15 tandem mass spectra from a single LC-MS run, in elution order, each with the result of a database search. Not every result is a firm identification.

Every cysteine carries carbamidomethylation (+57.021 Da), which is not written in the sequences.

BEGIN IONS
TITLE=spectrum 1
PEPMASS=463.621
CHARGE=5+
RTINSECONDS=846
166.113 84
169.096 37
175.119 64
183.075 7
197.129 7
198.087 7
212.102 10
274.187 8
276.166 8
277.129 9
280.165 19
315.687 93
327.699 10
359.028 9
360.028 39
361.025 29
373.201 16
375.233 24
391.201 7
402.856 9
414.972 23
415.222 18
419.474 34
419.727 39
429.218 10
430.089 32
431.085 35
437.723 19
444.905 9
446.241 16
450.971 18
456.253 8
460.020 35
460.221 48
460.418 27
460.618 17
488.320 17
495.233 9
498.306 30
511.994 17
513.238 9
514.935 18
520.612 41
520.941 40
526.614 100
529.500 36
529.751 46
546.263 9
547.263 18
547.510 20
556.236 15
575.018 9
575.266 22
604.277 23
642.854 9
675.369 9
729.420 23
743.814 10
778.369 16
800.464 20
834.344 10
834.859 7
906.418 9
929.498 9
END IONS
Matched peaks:
y1	175.12
y2++	166.11
y3	446.24
y4++	280.17
y5++	315.69
y6++	373.20
y7++	437.72
y8++	495.23
y3-NH3	429.22
b2-NH3	183.08
b10-H2O++	546.26
b11-NH3++	604.28
b15-NH3++	834.34
prec-H2O^5	460.02
prec-NH3^5	460.22
ALDR internal	456.25
prec-NH3^5 iso1	460.42
prec-NH3^5 iso2	460.62
Possible sequences:
- QAAQDRDRPADTDEDALDRR - probable
Modifications: none
Matched intensity: 35%
Bonds covered: 8 of 19
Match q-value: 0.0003
Protein: XPG-I domain-containing protein (PHATR_46734, B5Y3L8)
Protein positions: 546-565
Taxon: Phaeodactylum tricornutum
Observed mass: 2313.069 Da
Residues whose order the peaks leave open: Q1-T12

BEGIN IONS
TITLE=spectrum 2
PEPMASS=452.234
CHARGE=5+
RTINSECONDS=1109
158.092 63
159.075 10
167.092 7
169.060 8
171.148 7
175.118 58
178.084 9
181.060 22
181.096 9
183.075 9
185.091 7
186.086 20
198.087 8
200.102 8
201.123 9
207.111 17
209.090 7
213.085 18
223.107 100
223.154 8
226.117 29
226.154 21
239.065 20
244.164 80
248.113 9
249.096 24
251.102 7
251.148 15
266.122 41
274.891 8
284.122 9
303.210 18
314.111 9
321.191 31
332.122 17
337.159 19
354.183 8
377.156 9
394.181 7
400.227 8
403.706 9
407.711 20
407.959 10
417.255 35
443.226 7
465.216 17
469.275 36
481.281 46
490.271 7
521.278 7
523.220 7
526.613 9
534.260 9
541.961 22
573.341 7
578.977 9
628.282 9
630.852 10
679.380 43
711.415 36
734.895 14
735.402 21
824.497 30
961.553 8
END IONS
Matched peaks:
y2	244.16
y4	469.28
y6	711.42
y7	824.50
y8	961.55
y8++	481.28
y8+++	321.19
y10++	573.34
y11++	630.85
y12++	679.38
b2	186.09
y2-H2O	226.15
y13-NH3++	734.90
b2-NH3	169.06
a2	158.09
PDA internal	284.12
AQH internal	337.16
QHQ internal	394.18
AQHQ internal	465.22
y13-NH3++ iso1	735.40
Possible sequences:
- NASYAQHQPDAIHLNKPQPK - probable
Modifications: none
Matched intensity: 43%
Bonds covered: 9 of 19
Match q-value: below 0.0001
Protein: WW domain-containing protein (PHATRDRAFT_47010, B7G255)
Protein positions: 824-843
Taxon: Phaeodactylum tricornutum
Observed mass: 2256.134 Da
Residues whose order the peaks leave open: N1-A2, S3-Q8, A11-I12, N15-K16, P17-Q18, P19-K20

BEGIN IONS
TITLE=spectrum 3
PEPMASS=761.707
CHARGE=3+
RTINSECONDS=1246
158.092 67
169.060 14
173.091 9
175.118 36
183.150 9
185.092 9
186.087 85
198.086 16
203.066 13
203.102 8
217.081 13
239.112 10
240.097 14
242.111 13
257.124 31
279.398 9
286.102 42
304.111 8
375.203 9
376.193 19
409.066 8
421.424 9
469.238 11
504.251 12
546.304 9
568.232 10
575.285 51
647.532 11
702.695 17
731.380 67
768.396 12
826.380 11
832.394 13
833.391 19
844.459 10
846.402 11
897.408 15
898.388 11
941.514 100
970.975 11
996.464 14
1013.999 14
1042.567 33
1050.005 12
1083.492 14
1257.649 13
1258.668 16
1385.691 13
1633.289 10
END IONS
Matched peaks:
y1	175.12
y4	376.19
y5	504.25
y6	575.29
y8	731.38
y9	844.46
y10	941.51
y11	1042.57
y13	1257.65
y14	1385.69
y21++	1014.00
b2	186.09
b3	257.12
b10	898.39
b2-NH3	169.06
b3-H2O	239.11
b3-NH3	240.10
b18-NH3++	846.40
a2	158.09
Possible sequences:
- NAASTSSAAHQSQTPLGVAQGSGR - confident
Modifications: none
Matched intensity: 62%
Bonds covered: 12 of 23
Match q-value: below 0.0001
Protein: Coatomer gamma subunit appendage Ig-like subdomain domain-containing protein (PTTT1_LOCUS8588, A0A8J9SXD6)
Protein positions: 82-105
Taxon: Phaeodactylum tricornutum
Observed mass: 2282.099 Da
Residues whose order the peaks leave open: N1-A2, S4-H10, S12-Q13, G17-V18, G21-G23

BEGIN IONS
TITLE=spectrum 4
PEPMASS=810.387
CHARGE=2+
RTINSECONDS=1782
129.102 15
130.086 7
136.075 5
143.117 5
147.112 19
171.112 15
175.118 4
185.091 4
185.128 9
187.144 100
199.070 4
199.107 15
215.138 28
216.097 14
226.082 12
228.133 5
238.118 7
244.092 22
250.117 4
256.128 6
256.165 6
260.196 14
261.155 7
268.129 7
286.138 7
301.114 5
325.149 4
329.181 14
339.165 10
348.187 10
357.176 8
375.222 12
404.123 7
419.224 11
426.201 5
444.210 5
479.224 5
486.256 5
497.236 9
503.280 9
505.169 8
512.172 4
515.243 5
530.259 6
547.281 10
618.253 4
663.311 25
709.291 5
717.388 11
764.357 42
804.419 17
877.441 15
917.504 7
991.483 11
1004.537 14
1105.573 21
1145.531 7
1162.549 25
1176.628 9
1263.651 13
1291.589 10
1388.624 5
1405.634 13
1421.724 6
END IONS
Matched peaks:
y1	147.11
y2	260.20
y3	375.22
y4	503.28
y5	663.31
y6	764.36
y7	877.44
y8	991.48
y10	1162.55
y11	1291.59
y12	1405.63
b2	215.14
b3	329.18
b5	515.24
y1-H2O	129.10
y1-NH3	130.09
y4-NH3	486.26
y10-NH3	1145.53
b5-H2O	497.24
a2	187.14
NE-CO internal	216.10
NE-H2O internal	226.08
IN internal	228.13
NE internal	244.09
NEG internal	301.11
CQD internal	404.12
TCQD internal	505.17
Possible sequences:
- TINEGNNLTCQDLK - confident
Modifications: only the fixed ones
Matched intensity: 61%
Bonds covered: 12 of 13
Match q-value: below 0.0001
Protein: NADH dehydrogenase subunit 11 (nad11-b, F1DGQ3)
Protein positions: 232-245
Taxon: Phaeodactylum tricornutum
Observed mass: 1618.759 Da
Residues whose order the peaks leave open: T1-I2
Looks chimeric with: TPSASATSLSGIQASNK, 2+, precursor 810.42. Ions: b2 199.11, y2 261.16, b3 286.14, y3 348.19, b4 357.18, y4 419.22, b5 444.21, y5 547.28, y7 717.39, y8 804.42, y9 917.50, y10 1004.54, y13 1263.65, y15 1421.72

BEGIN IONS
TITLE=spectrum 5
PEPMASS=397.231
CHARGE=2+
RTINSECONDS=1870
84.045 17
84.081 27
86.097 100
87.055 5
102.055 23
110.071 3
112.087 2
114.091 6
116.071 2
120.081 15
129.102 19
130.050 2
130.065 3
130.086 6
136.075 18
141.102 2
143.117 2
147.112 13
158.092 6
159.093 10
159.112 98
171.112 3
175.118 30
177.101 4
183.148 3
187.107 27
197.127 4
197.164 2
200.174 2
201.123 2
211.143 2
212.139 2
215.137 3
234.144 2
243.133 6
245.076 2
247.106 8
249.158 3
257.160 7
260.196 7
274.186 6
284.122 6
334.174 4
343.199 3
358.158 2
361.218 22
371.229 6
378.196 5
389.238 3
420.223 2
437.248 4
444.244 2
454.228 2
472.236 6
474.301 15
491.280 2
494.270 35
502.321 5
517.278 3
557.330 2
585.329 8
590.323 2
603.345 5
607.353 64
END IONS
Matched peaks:
y1	175.12
y2	274.19
y3	437.25
y4	494.27
y5	607.35
b2	187.11
y1-NH3	158.09
y2-NH3	257.16
y3-NH3	420.22
y5-NH3	590.32
a2	159.11
LG-CO internal	143.12
LG internal	171.11
LGY internal	334.17
imm L/I	86.10
imm R-NH3	112.09
imm Y	136.08
Possible sequences:
- SVLGYVR - confident
Modifications: none
Matched intensity: 57%
Bonds covered: 5 of 6
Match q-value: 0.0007
Protein: non-specific serine/threonine protein kinase (PHATRDRAFT_8996, B7FPN1)
Protein positions: 55-61
Taxon: Phaeodactylum tricornutum
Observed mass: 792.447 Da
Residues whose order the peaks leave open: S1-V2

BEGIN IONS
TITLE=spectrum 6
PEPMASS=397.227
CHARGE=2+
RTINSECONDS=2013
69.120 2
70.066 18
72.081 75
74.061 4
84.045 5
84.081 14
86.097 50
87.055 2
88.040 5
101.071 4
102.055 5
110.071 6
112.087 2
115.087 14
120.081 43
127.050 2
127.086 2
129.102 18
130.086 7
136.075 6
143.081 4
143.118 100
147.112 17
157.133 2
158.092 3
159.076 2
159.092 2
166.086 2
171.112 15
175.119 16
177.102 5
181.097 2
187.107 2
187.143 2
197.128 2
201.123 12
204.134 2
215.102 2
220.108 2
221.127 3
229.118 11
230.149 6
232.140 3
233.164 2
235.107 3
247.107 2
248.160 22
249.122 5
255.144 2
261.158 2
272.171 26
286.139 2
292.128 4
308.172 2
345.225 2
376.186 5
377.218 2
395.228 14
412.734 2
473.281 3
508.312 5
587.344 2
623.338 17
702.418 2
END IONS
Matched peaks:
y1	147.11
y2	248.16
y3	395.23
y4	508.31
y5	623.34
b2	171.11
b3	286.14
y1-H2O	129.10
y1-NH3	130.09
y2-H2O	230.15
y3-H2O	377.22
a2	143.12
VD-CO internal	187.11
DI-CO internal	201.12
VD internal	215.10
FT-CO internal	221.13
DI internal	229.12
IF-CO internal	233.16
FT internal	249.12
IF internal	261.16
DIF internal	376.19
imm V	72.08
imm T	74.06
imm K-NH3	84.08
imm L/I	86.10
imm D	88.04
imm F	120.08
Possible sequences:
- AVDIFTK - confident
Modifications: none
Matched intensity: 74%
Bonds covered: 5 of 6
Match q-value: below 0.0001
Protein: Phenylalanine--tRNA ligase alpha subunit (PTTT1_LOCUS4558, A0A8J9S2H4)
Protein positions: 131-137
Taxon: Phaeodactylum tricornutum
Observed mass: 792.439 Da
Residues whose order the peaks leave open: A1-V2

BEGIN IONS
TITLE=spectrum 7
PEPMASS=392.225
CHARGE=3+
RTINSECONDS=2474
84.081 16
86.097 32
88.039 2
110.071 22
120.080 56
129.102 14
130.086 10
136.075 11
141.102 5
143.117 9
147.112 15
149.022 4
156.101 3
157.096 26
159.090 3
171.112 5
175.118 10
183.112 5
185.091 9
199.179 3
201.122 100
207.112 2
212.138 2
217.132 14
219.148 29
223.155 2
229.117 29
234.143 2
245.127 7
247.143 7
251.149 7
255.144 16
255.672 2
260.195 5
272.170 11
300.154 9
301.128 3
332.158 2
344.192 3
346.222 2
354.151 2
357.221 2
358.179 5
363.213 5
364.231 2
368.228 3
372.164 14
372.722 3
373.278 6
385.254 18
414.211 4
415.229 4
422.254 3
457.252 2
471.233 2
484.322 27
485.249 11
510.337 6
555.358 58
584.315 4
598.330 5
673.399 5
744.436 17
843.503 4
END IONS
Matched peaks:
y1	147.11
y2	260.20
y3	373.28
y4	510.34
y4++	255.67
y5	673.40
y6	744.44
y6++	372.72
y7	843.50
y7++	422.25
y9+++	363.21
b2	185.09
b3	332.16
y1-H2O	129.10
y1-NH3	130.09
a2	157.10
PFV internal	344.19
HLL internal	364.23
AYH internal	372.16
YHL internal	414.21
PFVA internal	415.23
VAYH internal	471.23
AYHL internal	485.25
imm K-NH3	84.08
imm L/I	86.10
imm H	110.07
imm F	120.08
imm Y	136.08
Possible sequences:
- SPFVAYHLLK - confident
Modifications: none
Matched intensity: 43%
Bonds covered: 9 of 9
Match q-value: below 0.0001
Protein: Small ribosomal subunit protein uS19c (rps19, A0T0I2)
Protein positions: 8-17
Taxon: Phaeodactylum tricornutum
Observed mass: 1173.653 Da
Residues whose order the peaks leave open: none

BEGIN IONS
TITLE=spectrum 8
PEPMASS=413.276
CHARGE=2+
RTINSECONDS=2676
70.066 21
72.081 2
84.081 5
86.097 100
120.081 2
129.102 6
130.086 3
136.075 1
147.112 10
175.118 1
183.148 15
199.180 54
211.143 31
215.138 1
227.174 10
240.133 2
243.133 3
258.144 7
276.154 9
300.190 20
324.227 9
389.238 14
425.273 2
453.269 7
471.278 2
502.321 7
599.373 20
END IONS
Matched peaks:
y1	147.11
y2	276.15
y3	389.24
y4	502.32
y5	599.37
y5++	300.19
b2	227.17
b3	324.23
y1-H2O	129.10
y1-NH3	130.09
y2-H2O	258.14
a2	199.18
LP-CO internal	183.15
LP internal	211.14
LE-CO internal	215.14
LE internal	243.13
PLLE internal	453.27
imm P	70.07
imm K-NH3	84.08
imm L/I	86.10
Possible sequences:
- LLPLLEK - possible
- LIPILEK - unlikely
- LLPLIEK - unlikely
Observed mass: 824.537 Da

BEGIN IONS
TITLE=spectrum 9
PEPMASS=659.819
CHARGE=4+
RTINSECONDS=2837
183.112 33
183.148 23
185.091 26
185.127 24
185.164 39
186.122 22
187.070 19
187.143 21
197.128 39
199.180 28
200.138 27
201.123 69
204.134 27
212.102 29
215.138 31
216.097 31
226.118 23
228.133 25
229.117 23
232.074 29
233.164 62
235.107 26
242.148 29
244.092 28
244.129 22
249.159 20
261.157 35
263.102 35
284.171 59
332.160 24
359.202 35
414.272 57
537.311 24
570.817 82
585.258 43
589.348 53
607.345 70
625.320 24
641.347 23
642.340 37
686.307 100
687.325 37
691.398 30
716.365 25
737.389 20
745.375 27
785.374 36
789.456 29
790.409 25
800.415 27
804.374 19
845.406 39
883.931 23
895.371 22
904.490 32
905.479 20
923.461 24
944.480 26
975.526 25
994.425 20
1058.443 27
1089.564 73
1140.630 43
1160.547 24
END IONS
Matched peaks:
y2	284.17
y5	585.26
y6	686.31
y7	785.37
y10	1160.55
y15++	883.93
a2	186.12
Possible sequences:
- VNGNEDQIYTVDKDFLVTGEDHK - probable
Modifications: none
Matched intensity: 14%
Bonds covered: 6 of 22
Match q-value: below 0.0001
Protein: Uncharacterized protein (PHATRDRAFT_44320, B7FTP6)
Protein positions: 131-153
Taxon: Phaeodactylum tricornutum
Observed mass: 2635.247 Da
Residues whose order the peaks leave open: V1-I8, Y9-K13, D14-L16, G19-D21, H22-K23

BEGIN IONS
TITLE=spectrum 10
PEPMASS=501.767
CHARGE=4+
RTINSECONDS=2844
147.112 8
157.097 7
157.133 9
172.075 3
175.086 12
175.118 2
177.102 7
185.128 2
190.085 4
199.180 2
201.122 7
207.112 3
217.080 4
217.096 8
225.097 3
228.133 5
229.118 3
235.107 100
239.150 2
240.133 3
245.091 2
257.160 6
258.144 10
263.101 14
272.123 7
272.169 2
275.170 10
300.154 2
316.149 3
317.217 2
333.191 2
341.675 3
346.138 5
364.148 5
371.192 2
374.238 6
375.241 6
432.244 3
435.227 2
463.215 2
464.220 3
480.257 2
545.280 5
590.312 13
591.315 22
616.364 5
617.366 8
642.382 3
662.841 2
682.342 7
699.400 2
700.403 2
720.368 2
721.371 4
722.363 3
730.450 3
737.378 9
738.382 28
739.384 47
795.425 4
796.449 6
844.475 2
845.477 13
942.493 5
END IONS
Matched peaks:
y1	175.12
y2	272.17
y4	545.28
y5	682.34
y5++	341.68
y6	795.43
y7	942.49
y11++	662.84
b2	185.13
a2	157.13
Possible sequences:
- ALISHASPDAVFLHCLPR - probable
Modifications: only the fixed ones
Matched intensity: 9%
Bonds covered: 8 of 17
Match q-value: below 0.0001
Protein: ornithine carbamoyltransferase (PHATRDRAFT_30514, B7GBF1)
Protein positions: 294-311
Taxon: Phaeodactylum tricornutum
Observed mass: 2003.039 Da
Residues whose order the peaks leave open: A1-L2, I3-S7, P8-V11, C15-L16

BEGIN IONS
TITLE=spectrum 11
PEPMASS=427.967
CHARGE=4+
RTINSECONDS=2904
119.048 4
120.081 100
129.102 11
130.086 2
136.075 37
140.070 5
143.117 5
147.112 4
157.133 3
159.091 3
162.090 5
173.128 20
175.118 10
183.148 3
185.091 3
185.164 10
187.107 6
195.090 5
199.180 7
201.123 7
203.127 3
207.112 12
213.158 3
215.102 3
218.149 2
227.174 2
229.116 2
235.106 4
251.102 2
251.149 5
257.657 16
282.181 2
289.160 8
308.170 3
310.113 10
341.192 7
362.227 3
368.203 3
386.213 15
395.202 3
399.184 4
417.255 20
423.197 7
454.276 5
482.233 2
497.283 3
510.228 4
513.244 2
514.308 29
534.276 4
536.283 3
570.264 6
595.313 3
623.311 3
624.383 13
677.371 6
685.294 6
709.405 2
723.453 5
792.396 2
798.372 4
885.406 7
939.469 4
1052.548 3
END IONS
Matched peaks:
y1	147.11
y4	417.26
y5	514.31
y5++	257.66
y6	677.37
y7	792.40
y8	939.47
y9	1052.55
y10++	595.31
b2	235.11
y1-H2O	129.10
y1-NH3	130.09
y5-NH3	497.28
a2	207.11
SL-CO internal	173.13
SL internal	201.12
LD internal	229.12
HL internal	251.15
GHL internal	308.17
DGH internal	310.11
PGGR internal	368.20
LDGH internal	423.20
HLFD internal	513.24
imm F	120.08
imm Y	136.08
Possible sequences:
- FSLDGHLFDYPGGRK - confident
Modifications: none
Matched intensity: 63%
Bonds covered: 9 of 14
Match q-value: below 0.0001
Protein: Thioredoxin domain-containing protein (PTTT1_LOCUS2460, A0A8J9WZI1)
Protein positions: 57-71
Taxon: Phaeodactylum tricornutum
Observed mass: 1707.839 Da
Residues whose order the peaks leave open: F1-S2, L3-G5, G12-R14

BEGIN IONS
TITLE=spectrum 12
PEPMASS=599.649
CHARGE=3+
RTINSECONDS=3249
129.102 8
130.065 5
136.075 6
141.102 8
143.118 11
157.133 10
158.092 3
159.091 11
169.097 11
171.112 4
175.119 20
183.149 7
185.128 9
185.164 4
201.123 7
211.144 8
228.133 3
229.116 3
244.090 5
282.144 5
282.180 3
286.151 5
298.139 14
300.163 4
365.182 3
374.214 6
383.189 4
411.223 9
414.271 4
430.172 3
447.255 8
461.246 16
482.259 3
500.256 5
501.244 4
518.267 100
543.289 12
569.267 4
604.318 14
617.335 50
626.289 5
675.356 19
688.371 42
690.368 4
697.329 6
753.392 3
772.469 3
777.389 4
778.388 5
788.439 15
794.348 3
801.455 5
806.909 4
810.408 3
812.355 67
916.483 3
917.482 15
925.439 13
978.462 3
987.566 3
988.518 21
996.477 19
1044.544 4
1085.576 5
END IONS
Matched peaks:
y1	175.12
y3	374.21
y4	461.25
y5	518.27
y6	617.34
y7	688.37
y8	801.46
y9	916.48
y11	1044.54
y16++	806.91
b2	185.13
b3	282.18
b7	753.39
b8	810.41
b10	996.48
y1-NH3	158.09
y2-NH3	286.15
y5-H2O	500.26
y5-NH3	501.24
y6-H2O++	300.16
b10-H2O	978.46
a2	157.13
AP-CO internal	141.10
AV-CO internal	143.12
AP internal	169.10
AV internal	171.11
DI-CO internal	201.12
AVG internal	228.13
DI internal	229.12
GAD internal	244.09
PPS internal	282.14
PPST internal	383.19
WGAD internal	430.17
PPSTW internal	569.27
PPSTWG internal	626.29
imm W	159.09
Possible sequences:
- LAPPSTWGADIAVGSAQR - confident
Modifications: none
Matched intensity: 59%
Bonds covered: 12 of 17
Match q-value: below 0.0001
Protein: Glycine cleavage system P protein (GDCP, B7G5Z8)
Protein positions: 284-301
Taxon: Phaeodactylum tricornutum
Observed mass: 1795.925 Da
Residues whose order the peaks leave open: L1-A2, P4-W7, A16-Q17
Looks chimeric with: LPAELAGWSVR, 2+, precursor 599.83. Ions: b2 211.14, b4 411.22, y5 604.32, y6 675.36, y7 788.44, y8 917.48, y9 988.52, y10 1085.58

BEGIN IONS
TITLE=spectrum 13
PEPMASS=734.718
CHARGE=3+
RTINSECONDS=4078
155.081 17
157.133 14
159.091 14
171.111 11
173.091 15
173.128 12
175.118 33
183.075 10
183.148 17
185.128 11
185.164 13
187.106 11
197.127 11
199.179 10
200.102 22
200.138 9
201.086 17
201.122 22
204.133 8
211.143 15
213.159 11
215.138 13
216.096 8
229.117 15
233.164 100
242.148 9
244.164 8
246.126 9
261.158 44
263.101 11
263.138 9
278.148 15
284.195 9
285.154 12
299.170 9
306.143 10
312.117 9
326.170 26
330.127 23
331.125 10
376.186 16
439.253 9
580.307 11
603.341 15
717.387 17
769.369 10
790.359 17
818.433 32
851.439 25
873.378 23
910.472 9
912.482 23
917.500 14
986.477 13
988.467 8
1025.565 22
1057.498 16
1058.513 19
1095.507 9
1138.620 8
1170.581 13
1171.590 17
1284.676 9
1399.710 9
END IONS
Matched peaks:
y6	603.34
y7	717.39
y8	818.43
y9	917.50
b3	200.10
y2-H2O	200.14
y2-NH3	201.12
b7-NH3	580.31
Possible sequences:
- GAALNAVLVAEEM[+15.9949]VTNGSLQAK - probable
Modifications: oxidation on M13
Matched intensity: 14%
Bonds covered: 5 of 21
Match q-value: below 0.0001
Protein: aspartate-semialdehyde dehydrogenase (PHATRDRAFT_10757, B7FUX7)
Protein positions: 321-342
Taxon: Phaeodactylum tricornutum
Observed mass: 2201.132 Da
Residues whose order the peaks leave open: G1-A3, L4-M13, G17-K22

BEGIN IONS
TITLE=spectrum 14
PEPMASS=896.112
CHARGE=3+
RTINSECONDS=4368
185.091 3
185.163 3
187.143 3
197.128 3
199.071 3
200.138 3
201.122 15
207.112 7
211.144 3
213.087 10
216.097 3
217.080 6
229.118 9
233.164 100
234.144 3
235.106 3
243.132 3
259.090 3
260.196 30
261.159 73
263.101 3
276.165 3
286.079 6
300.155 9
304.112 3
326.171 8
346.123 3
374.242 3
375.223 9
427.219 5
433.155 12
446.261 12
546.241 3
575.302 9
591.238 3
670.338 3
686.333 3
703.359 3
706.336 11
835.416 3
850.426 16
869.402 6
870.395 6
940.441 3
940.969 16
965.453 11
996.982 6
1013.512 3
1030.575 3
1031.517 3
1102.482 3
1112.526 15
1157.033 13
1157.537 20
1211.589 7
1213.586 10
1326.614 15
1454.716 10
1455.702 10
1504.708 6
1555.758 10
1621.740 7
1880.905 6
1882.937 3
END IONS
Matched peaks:
y2	260.20
y3	375.22
y4	446.26
y5	575.30
y6	703.36
y7	850.43
y8	965.45
y9	1112.53
y10	1211.59
y11	1326.61
y12	1454.72
y13	1555.76
y16	1880.91
y16++	940.97
y20++	1157.03
y21++	1213.59
b2	261.16
b3	374.24
y6-NH3	686.33
y17-NH3++	996.98
a2	233.16
PD-CO internal	185.09
SE-H2O internal	199.07
IS internal	201.12
PD internal	213.09
SE internal	217.08
DL internal	229.12
FD-CO internal	235.11
EE internal	259.09
FD internal	263.10
ADI internal	300.16
SSE internal	304.11
PDL internal	326.17
SEE internal	346.12
PDLT internal	427.22
SSEE internal	433.16
PDLTKD internal	670.34
y20++ iso1	1157.54
Possible sequences:
- LFISSEEPDLTKDVFDFQEADIK - confident
Modifications: none
Matched intensity: 82%
Bonds covered: 15 of 22
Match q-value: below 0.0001
Protein: Photosynthesis system II assembly factor Ycf48/Hcf136-like domain-containing protein (PTTT1_LOCUS40653, A0A8J9SFF9)
Protein positions: 310-332
Taxon: Phaeodactylum tricornutum
Observed mass: 2685.314 Da
Residues whose order the peaks leave open: L1-F2, S4-E7, P8-L10, I22-K23

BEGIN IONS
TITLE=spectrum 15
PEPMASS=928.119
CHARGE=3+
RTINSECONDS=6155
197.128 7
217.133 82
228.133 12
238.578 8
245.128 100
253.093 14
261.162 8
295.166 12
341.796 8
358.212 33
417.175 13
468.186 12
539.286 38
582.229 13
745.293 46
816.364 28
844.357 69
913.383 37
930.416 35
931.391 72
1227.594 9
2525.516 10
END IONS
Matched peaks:
y2	295.17
y4	539.29
b2	253.09
b4	468.19
b5	582.23
b6	745.29
b7	844.36
b8	931.39
b17++	930.42
b8-H2O	913.38
a7	816.36
PF-CO internal	217.13
NL internal	228.13
PF internal	245.13
FL internal	261.16
LPF internal	358.21
PGFD internal	417.18
Possible sequences:
- HDSQNYVSPGFDGLDNLITGLPFLY - probable
Modifications: none
Matched intensity: 94%
Bonds covered: 9 of 24
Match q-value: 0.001
Protein: LHCF-type fucoxanthin chlorophyll a-c protein (A0A172E6V2)
Protein positions: 109-133
Taxon: Phaeodactylum tricornutum
Observed mass: 2781.335 Da
Residues whose order the peaks leave open: H1-D2, S3-Q4, P9-L17, I18-L21, P22-F23, L24-Y25

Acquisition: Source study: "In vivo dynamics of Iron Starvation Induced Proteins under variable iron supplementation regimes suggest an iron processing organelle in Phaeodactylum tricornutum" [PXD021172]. The material is from Phaeodactylum tricornutum. Recorded for this sample: material: cells. The sample was digested using trypsin. Instrument | Q Exactive Plus.